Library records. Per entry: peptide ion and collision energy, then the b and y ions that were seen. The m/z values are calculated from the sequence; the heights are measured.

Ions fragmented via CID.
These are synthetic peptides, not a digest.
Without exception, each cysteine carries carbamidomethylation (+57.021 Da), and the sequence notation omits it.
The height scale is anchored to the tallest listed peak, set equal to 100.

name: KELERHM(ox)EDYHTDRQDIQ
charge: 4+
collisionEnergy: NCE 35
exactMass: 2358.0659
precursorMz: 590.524
peakList:
- mz: 744.33
  abundance: 100
  ion: "y17+++"
- mz: 700.64
  abundance: 97
  ion: "b16+++"
- mz: 701.32
  abundance: 95
  ion: "y16+++"
- mz: 738.34
  abundance: 79
  ion: "b17+++"
- mz: 875.42
  abundance: 37
  ion: "y7"
- mz: 674.30
  abundance: 23
  ion: "b10++"
- mz: 495.56
  abundance: 16
  ion: "b11+++"
- mz: 535.26
  abundance: 13
  ion: "b8++"
- mz: 774.37
  abundance: 13
  ion: "y6"
- mz: 742.83
  abundance: 11
  ion: "b11++"
- mz: 529.24
  abundance: 11
  ion: "b12+++"
- mz: 260.16
  abundance: 10
  ion: "y2"
- mz: 659.35
  abundance: 9
  ion: "y5"
- mz: 506.74
  abundance: 8
  ion: "y8++"
- mz: 567.58
  abundance: 7
  ion: "b13+++"
- mz: 620.61
  abundance: 7
  ion: "y14+++"
- mz: 656.37
  abundance: 5
  ion: "b5"
- mz: 449.87
  abundance: 5
  ion: "b10+++"
- mz: 663.62
  abundance: 5
  ion: "y15+++"
- mz: 438.21
  abundance: 5
  ion: "y7++"
- mz: 568.57
  abundance: 5
  ion: "y13+++"
- mz: 662.30
  abundance: 4
  ion: "b15+++"
- mz: 503.25
  abundance: 3
  ion: "y4"
- mz: 500.27
  abundance: 3
  ion: "b4"
- mz: 258.14
  abundance: 3
  ion: "b2"
- mz: 470.74
  abundance: 3
  ion: "b7++"
- mz: 793.36
  abundance: 2
  ion: "b12++"
- mz: 793.43
  abundance: 2
  ion: "b6"
- mz: 619.62
  abundance: 2
  ion: "b14+++"
- mz: 1050.46
  abundance: 2
  ion: "b16++"
- mz: 645.79
  abundance: 2
  ion: "y10++"
- mz: 328.69
  abundance: 2
  ion: "b5++"
- mz: 371.23
  abundance: 2
  ion: "b3"
- mz: 473.88
  abundance: 2
  ion: "y11+++"
- mz: 852.36
  abundance: 2
  ion: "y13++"
- mz: 1012.48
  abundance: 1
  ion: "y8"
- mz: 397.22
  abundance: 1
  ion: "b6++"
- mz: 1051.47
  abundance: 1
  ion: "y16++"
- mz: 783.83
  abundance: 1
  ion: "y12++"
- mz: 1184.54
  abundance: 1
  ion: "b9"
- mz: 357.17
  abundance: 1
  ion: "b8+++"
- mz: 395.52
  abundance: 1
  ion: "b9+++"
- mz: 850.87
  abundance: 1
  ion: "b13++"
- mz: 330.18
  abundance: 1
  ion: "y5++"
- mz: 930.41
  abundance: 1
  ion: "y14++"
- mz: 338.17
  abundance: 1
  ion: "y8+++"
- mz: 1175.54
  abundance: 1
  ion: "y9"
- mz: 1069.51
  abundance: 1
  ion: "b8"
- mz: 1347.60
  abundance: 1
  ion: "b10"
- mz: 940.47
  abundance: 1
  ion: "b7"
- mz: 1290.57
  abundance: 1
  ion: "y10"
- mz: 1107.01
  abundance: 1
  ion: "b17++"
- mz: 186.12
  abundance: 1
  ion: "b3++"

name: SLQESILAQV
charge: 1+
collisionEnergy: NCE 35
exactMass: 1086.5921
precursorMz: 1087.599
peakList:
- mz: 842.46
  abundance: 100
  ion: "b8"
- mz: 970.52
  abundance: 75
  ion: "b9"
- mz: 771.42
  abundance: 43
  ion: "b7"
- mz: 658.34
  abundance: 20
  ion: "b6"
- mz: 458.22
  abundance: 4
  ion: "b4"
- mz: 887.48
  abundance: 4
  ion: "y8"
- mz: 630.38
  abundance: 4
  ion: "y6"
- mz: 545.26
  abundance: 2
  ion: "b5"
- mz: 543.35
  abundance: 2
  ion: "y5"
- mz: 759.42
  abundance: 2
  ion: "y7"
- mz: 430.27
  abundance: 1
  ion: "y4"
- mz: 329.18
  abundance: 1
  ion: "b3"
- mz: 317.18
  abundance: 1
  ion: "y3"

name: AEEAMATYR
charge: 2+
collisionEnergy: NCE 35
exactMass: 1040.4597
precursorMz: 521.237
peakList:
- mz: 510.27
  abundance: 100
  ion: "y4"
- mz: 841.39
  abundance: 88
  ion: "y7"
- mz: 641.31
  abundance: 63
  ion: "y5"
- mz: 712.34
  abundance: 50
  ion: "y6"
- mz: 201.09
  abundance: 44
  ion: "b2"
- mz: 439.23
  abundance: 37
  ion: "y3"
- mz: 401.17
  abundance: 30
  ion: "b4"
- mz: 603.24
  abundance: 30
  ion: "b6"
- mz: 532.21
  abundance: 29
  ion: "b5"
- mz: 330.13
  abundance: 22
  ion: "b3"
- mz: 338.18
  abundance: 22
  ion: "y2"
- mz: 421.20
  abundance: 18
  ion: "y7++"
- mz: 704.29
  abundance: 13
  ion: "b7"
- mz: 485.72
  abundance: 9
  ion: "y8++"
- mz: 867.36
  abundance: 5
  ion: "b8"
- mz: 175.12
  abundance: 5
  ion: "y1"
- mz: 255.64
  abundance: 1
  ion: "y4++"
- mz: 970.43
  abundance: 1
  ion: "y8"

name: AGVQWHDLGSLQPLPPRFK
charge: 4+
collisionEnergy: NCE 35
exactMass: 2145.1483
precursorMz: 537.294
peakList:
- mz: 644.39
  abundance: 100
  ion: "y5"
- mz: 692.38
  abundance: 80
  ion: "y18+++"
- mz: 646.82
  abundance: 63
  ion: "b12++"
- mz: 640.35
  abundance: 58
  ion: "y16+++"
- mz: 427.77
  abundance: 36
  ion: "y7++"
- mz: 597.66
  abundance: 33
  ion: "y15+++"
- mz: 620.36
  abundance: 23
  ion: "y11++"
- mz: 854.52
  abundance: 21
  ion: "y7"
- mz: 695.35
  abundance: 20
  ion: "b13++"
- mz: 322.70
  abundance: 19
  ion: "y5++"
- mz: 591.85
  abundance: 17
  ion: "y10++"
- mz: 734.42
  abundance: 11
  ion: "y13++"
- mz: 228.13
  abundance: 11
  ion: "b3"
- mz: 183.12
  abundance: 11
  ion: "y4+++"
- mz: 526.25
  abundance: 10
  ion: "b10++"
- mz: 454.22
  abundance: 10
  ion: "b8++"
- mz: 676.91
  abundance: 9
  ion: "y12++"
- mz: 397.68
  abundance: 7
  ion: "b7++"
- mz: 547.34
  abundance: 7
  ion: "y4"
- mz: 356.19
  abundance: 6
  ion: "b4"
- mz: 679.33
  abundance: 5
  ion: "b6"
- mz: 757.47
  abundance: 5
  ion: "y6"
- mz: 548.34
  abundance: 5
  ion: "y9++"
- mz: 751.89
  abundance: 5
  ion: "b14++"
- mz: 340.17
  abundance: 4
  ion: "b6++"
- mz: 450.28
  abundance: 3
  ion: "y3"
- mz: 379.24
  abundance: 3
  ion: "y6++"
- mz: 394.90
  abundance: 3
  ion: "y10+++"
- mz: 274.17
  abundance: 3
  ion: "y4++"
- mz: 802.95
  abundance: 3
  ion: "y14++"
- mz: 294.18
  abundance: 3
  ion: "y2"
- mz: 285.51
  abundance: 2
  ion: "y7+++"
- mz: 848.94
  abundance: 2
  ion: "b16++"
- mz: 800.42
  abundance: 2
  ion: "b15++"
- mz: 1051.50
  abundance: 2
  ion: "b10"
- mz: 926.99
  abundance: 2
  ion: "b17++"
- mz: 328.20
  abundance: 2
  ion: "y8+++"
- mz: 794.36
  abundance: 2
  ion: "b7"
- mz: 618.33
  abundance: 2
  ion: "b17+++"
- mz: 907.44
  abundance: 2
  ion: "b8"
- mz: 964.46
  abundance: 2
  ion: "b9"
- mz: 1164.58
  abundance: 1
  ion: "b11"
- mz: 542.27
  abundance: 1
  ion: "b5"
- mz: 253.16
  abundance: 1
  ion: "y6+++"
- mz: 1292.64
  abundance: 1
  ion: "b12"
- mz: 982.58
  abundance: 1
  ion: "y8"
- mz: 1095.67
  abundance: 1
  ion: "y9"
- mz: 1038.06
  abundance: 1
  ion: "y18++"
- mz: 1009.55
  abundance: 1
  ion: "y17++"

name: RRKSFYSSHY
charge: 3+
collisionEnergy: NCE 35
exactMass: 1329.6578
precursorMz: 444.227
peakList:
- mz: 575.30
  abundance: 100
  ion: "b9++"
- mz: 506.77
  abundance: 22
  ion: "b8++"
- mz: 182.08
  abundance: 12
  ion: "y1"
- mz: 493.20
  abundance: 6
  ion: "y4"
- mz: 319.14
  abundance: 4
  ion: "y2"
- mz: 419.74
  abundance: 3
  ion: "b6++"
- mz: 221.16
  abundance: 2
  ion: "b3++"
- mz: 406.17
  abundance: 2
  ion: "y3"
- mz: 656.27
  abundance: 1
  ion: "y5"
- mz: 528.34
  abundance: 1
  ion: "b4"
- mz: 338.21
  abundance: 1
  ion: "b5++"
- mz: 587.79
  abundance: 1
  ion: "y9++"
- mz: 157.11
  abundance: 1
  ion: "b2++"
- mz: 313.21
  abundance: 1
  ion: "b2"
- mz: 1012.53
  abundance: 1
  ion: "b8"
- mz: 247.11
  abundance: 1
  ion: "y4++"
- mz: 803.34
  abundance: 1
  ion: "y6"
- mz: 890.37
  abundance: 1
  ion: "y7"

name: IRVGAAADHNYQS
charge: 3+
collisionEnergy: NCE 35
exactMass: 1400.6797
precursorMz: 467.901
peakList:
- mz: 648.83
  abundance: 100
  ion: "b12++"
- mz: 584.80
  abundance: 35
  ion: "b11++"
- mz: 503.26
  abundance: 6
  ion: "b10++"
- mz: 284.68
  abundance: 4
  ion: "b6++"
- mz: 320.20
  abundance: 4
  ion: "b7++"
- mz: 568.36
  abundance: 4
  ion: "b6"
- mz: 754.42
  abundance: 3
  ion: "b8"
- mz: 497.32
  abundance: 2
  ion: "b5"
- mz: 566.75
  abundance: 1
  ion: "y11++"
- mz: 446.24
  abundance: 1
  ion: "b9++"
- mz: 234.11
  abundance: 1
  ion: "y2"
- mz: 639.39
  abundance: 1
  ion: "b7"
- mz: 377.71
  abundance: 1
  ion: "b8++"
- mz: 397.17
  abundance: 1
  ion: "y3"
- mz: 426.28
  abundance: 1
  ion: "b4"
- mz: 185.13
  abundance: 1
  ion: "b3++"
- mz: 249.16
  abundance: 1
  ion: "b5++"
- mz: 270.19
  abundance: 1
  ion: "b2"
- mz: 763.30
  abundance: 1
  ion: "y6"
- mz: 382.15
  abundance: 1
  ion: "y6++"
- mz: 369.26
  abundance: 1
  ion: "b3"
- mz: 324.64
  abundance: 1
  ion: "y5++"
- mz: 834.34
  abundance: 1
  ion: "y7"
- mz: 511.21
  abundance: 1
  ion: "y4"
- mz: 891.48
  abundance: 1
  ion: "b9"
- mz: 517.22
  abundance: 1
  ion: "y10++"
- mz: 1168.59
  abundance: 1
  ion: "b11"
- mz: 1005.52
  abundance: 1
  ion: "b10"

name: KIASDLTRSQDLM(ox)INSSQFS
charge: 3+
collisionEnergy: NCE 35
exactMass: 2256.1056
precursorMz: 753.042
peakList:
- mz: 1003.00
  abundance: 100
  ion: "b18++"
- mz: 664.86
  abundance: 49
  ion: "b12++"
- mz: 738.38
  abundance: 23
  ion: "b13++"
- mz: 851.94
  abundance: 19
  ion: "b15++"
- mz: 669.28
  abundance: 13
  ion: "y6"
- mz: 794.92
  abundance: 13
  ion: "b14++"
- mz: 895.46
  abundance: 12
  ion: "b16++"
- mz: 938.98
  abundance: 11
  ion: "b17++"
- mz: 608.32
  abundance: 9
  ion: "b11++"
- mz: 1065.01
  abundance: 9
  ion: "y19++"
- mz: 729.41
  abundance: 8
  ion: "b7"
- mz: 1008.47
  abundance: 7
  ion: "y18++"
- mz: 1076.54
  abundance: 6
  ion: "b19++"
- mz: 628.37
  abundance: 6
  ion: "b6"
- mz: 253.12
  abundance: 6
  ion: "y2"
- mz: 929.40
  abundance: 6
  ion: "y8"
- mz: 929.44
  abundance: 6
  ion: "y16++"
- mz: 550.81
  abundance: 6
  ion: "b10++"
- mz: 782.37
  abundance: 5
  ion: "y7"
- mz: 468.21
  abundance: 4
  ion: "y4"
- mz: 1215.63
  abundance: 3
  ion: "b11"
- mz: 555.24
  abundance: 3
  ion: "y5"
- mz: 515.28
  abundance: 3
  ion: "b5"
- mz: 885.52
  abundance: 3
  ion: "b8"
- mz: 972.55
  abundance: 3
  ion: "b9"
- mz: 972.95
  abundance: 3
  ion: "y17++"
- mz: 443.26
  abundance: 3
  ion: "b8++"
- mz: 1042.49
  abundance: 2
  ion: "y9"
- mz: 242.19
  abundance: 2
  ion: "b2"
- mz: 1157.51
  abundance: 2
  ion: "y10"
- mz: 381.18
  abundance: 2
  ion: "y3"
- mz: 1328.72
  abundance: 2
  ion: "b12"
- mz: 365.21
  abundance: 2
  ion: "b7++"
- mz: 258.14
  abundance: 2
  ion: "b5++"
- mz: 815.38
  abundance: 1
  ion: "y14++"
- mz: 313.22
  abundance: 1
  ion: "b3"
- mz: 1100.61
  abundance: 1
  ion: "b10"
- mz: 1285.57
  abundance: 1
  ion: "y11"
- mz: 1372.60
  abundance: 1
  ion: "y12"
- mz: 400.26
  abundance: 1
  ion: "b4"
- mz: 1588.84
  abundance: 1
  ion: "b14"

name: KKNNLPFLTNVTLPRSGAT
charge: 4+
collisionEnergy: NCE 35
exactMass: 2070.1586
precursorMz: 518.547
peakList:
- mz: 588.31
  abundance: 100
  ion: "y6"
- mz: 685.89
  abundance: 46
  ion: "b12++"
- mz: 457.60
  abundance: 37
  ion: "b12+++"
- mz: 635.37
  abundance: 31
  ion: "b11++"
- mz: 742.44
  abundance: 29
  ion: "b13++"
- mz: 585.84
  abundance: 24
  ion: "b10++"
- mz: 495.29
  abundance: 17
  ion: "b13+++"
- mz: 294.66
  abundance: 13
  ion: "y6++"
- mz: 701.39
  abundance: 12
  ion: "y7"
- mz: 651.37
  abundance: 8
  ion: "b18+++"
- mz: 802.44
  abundance: 7
  ion: "y8"
- mz: 401.72
  abundance: 5
  ion: "y8++"
- mz: 423.92
  abundance: 5
  ion: "b11+++"
- mz: 351.20
  abundance: 4
  ion: "y7++"
- mz: 627.70
  abundance: 3
  ion: "b17+++"
- mz: 299.69
  abundance: 3
  ion: "b5++"
- mz: 579.68
  abundance: 2
  ion: "b15+++"
- mz: 478.29
  abundance: 2
  ion: "b8++"
- mz: 598.37
  abundance: 1
  ion: "b5"
- mz: 608.69
  abundance: 1
  ion: "b16+++"
- mz: 421.75
  abundance: 1
  ion: "b7++"
- mz: 508.28
  abundance: 1
  ion: "y10++"
- mz: 737.41
  abundance: 1
  ion: "y14++"
- mz: 485.28
  abundance: 1
  ion: "b4"
- mz: 527.64
  abundance: 1
  ion: "b14+++"
- mz: 390.89
  abundance: 1
  ion: "b10+++"
- mz: 335.16
  abundance: 1
  ion: "y4"
- mz: 528.81
  abundance: 1
  ion: "b9++"
- mz: 371.24
  abundance: 1
  ion: "b3"
- mz: 348.21
  abundance: 1
  ion: "b6++"
- mz: 648.36
  abundance: 1
  ion: "y18+++"
- mz: 615.35
  abundance: 1
  ion: "y12++"
- mz: 695.42
  abundance: 1
  ion: "b6"
- mz: 352.88
  abundance: 1
  ion: "b9+++"
- mz: 186.12
  abundance: 1
  ion: "b3++"
- mz: 191.10
  abundance: 1
  ion: "y2"
- mz: 941.04
  abundance: 1
  ion: "b17++"
- mz: 243.15
  abundance: 1
  ion: "b4++"
- mz: 558.80
  abundance: 1
  ion: "y11++"
- mz: 248.12
  abundance: 1
  ion: "y3"
- mz: 246.13
  abundance: 1
  ion: "y5++"
- mz: 901.51
  abundance: 1
  ion: "y9"
- mz: 955.57
  abundance: 1
  ion: "b8"
- mz: 1056.62
  abundance: 1
  ion: "b9"
- mz: 842.49
  abundance: 1
  ion: "b7"
- mz: 869.01
  abundance: 1
  ion: "b15++"
- mz: 257.20
  abundance: 1
  ion: "b2"
- mz: 200.13
  abundance: 1
  ion: "b5+++"
- mz: 1015.55
  abundance: 1
  ion: "y10"
- mz: 1170.66
  abundance: 1
  ion: "b10"
- mz: 972.04
  abundance: 1
  ion: "y18++"
- mz: 319.20
  abundance: 1
  ion: "b8+++"

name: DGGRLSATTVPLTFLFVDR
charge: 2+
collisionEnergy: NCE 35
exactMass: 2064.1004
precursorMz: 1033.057
peakList:
- mz: 975.54
  abundance: 100
  ion: "y18++"
- mz: 1010.57
  abundance: 17
  ion: "y8"
- mz: 897.48
  abundance: 17
  ion: "y7"
- mz: 1891.00
  abundance: 15
  ion: "b18"
- mz: 1107.62
  abundance: 15
  ion: "y9"
- mz: 958.50
  abundance: 8
  ion: "b10"
- mz: 1775.97
  abundance: 4
  ion: "b17"
- mz: 1408.78
  abundance: 4
  ion: "y12"
- mz: 888.49
  abundance: 4
  ion: "b17++"
- mz: 1479.82
  abundance: 3
  ion: "y13"
- mz: 1679.94
  abundance: 3
  ion: "y15"
- mz: 1307.74
  abundance: 3
  ion: "y11"
- mz: 1566.85
  abundance: 3
  ion: "y14"
- mz: 859.43
  abundance: 2
  ion: "b9"
- mz: 918.52
  abundance: 2
  ion: "y16++"
- mz: 1416.75
  abundance: 2
  ion: "b14"
- mz: 657.33
  abundance: 2
  ion: "b7"
- mz: 765.42
  abundance: 2
  ion: "b15++"
- mz: 796.44
  abundance: 2
  ion: "y6"
- mz: 1269.68
  abundance: 2
  ion: "b13"
- mz: 1206.69
  abundance: 2
  ion: "y10"
- mz: 758.38
  abundance: 2
  ion: "b8"
- mz: 840.47
  abundance: 1
  ion: "y15++"
- mz: 1168.63
  abundance: 1
  ion: "b12"
- mz: 1055.55
  abundance: 1
  ion: "b11"
- mz: 536.28
  abundance: 1
  ion: "y4"
- mz: 1529.83
  abundance: 1
  ion: "b15"
- mz: 649.37
  abundance: 1
  ion: "y5"
- mz: 386.18
  abundance: 1
  ion: "b4"
- mz: 740.41
  abundance: 1
  ion: "y13++"
- mz: 499.26
  abundance: 1
  ion: "b5"
- mz: 586.29
  abundance: 1
  ion: "b6"
- mz: 1676.90
  abundance: 1
  ion: "b16"
- mz: 389.21
  abundance: 1
  ion: "y3"
- mz: 1893.06
  abundance: 1
  ion: "y17"
- mz: 528.28
  abundance: 1
  ion: "b11++"
- mz: 554.31
  abundance: 1
  ion: "y9++"
- mz: 635.34
  abundance: 1
  ion: "b13++"
- mz: 654.37
  abundance: 1
  ion: "y11++"
- mz: 430.22
  abundance: 1
  ion: "b9++"
- mz: 1836.04
  abundance: 1
  ion: "y16"

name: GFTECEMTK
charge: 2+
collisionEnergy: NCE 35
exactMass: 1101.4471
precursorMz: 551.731
peakList:
- mz: 449.69
  abundance: 100
  ion: "y7++"
- mz: 898.36
  abundance: 92
  ion: "y7"
- mz: 668.27
  abundance: 43
  ion: "y5"
- mz: 797.32
  abundance: 42
  ion: "y6"
- mz: 956.35
  abundance: 22
  ion: "b8"
- mz: 855.30
  abundance: 20
  ion: "b7"
- mz: 205.10
  abundance: 19
  ion: "b2"
- mz: 306.14
  abundance: 17
  ion: "b3"
- mz: 248.16
  abundance: 14
  ion: "y2"
- mz: 523.22
  abundance: 12
  ion: "y8++"
- mz: 508.24
  abundance: 11
  ion: "y4"
- mz: 435.19
  abundance: 10
  ion: "b4"
- mz: 379.20
  abundance: 9
  ion: "y3"
- mz: 724.26
  abundance: 6
  ion: "b6"
- mz: 595.22
  abundance: 6
  ion: "b5"
- mz: 399.16
  abundance: 2
  ion: "y6++"
- mz: 334.64
  abundance: 1
  ion: "y5++"
- mz: 1045.43
  abundance: 1
  ion: "y8"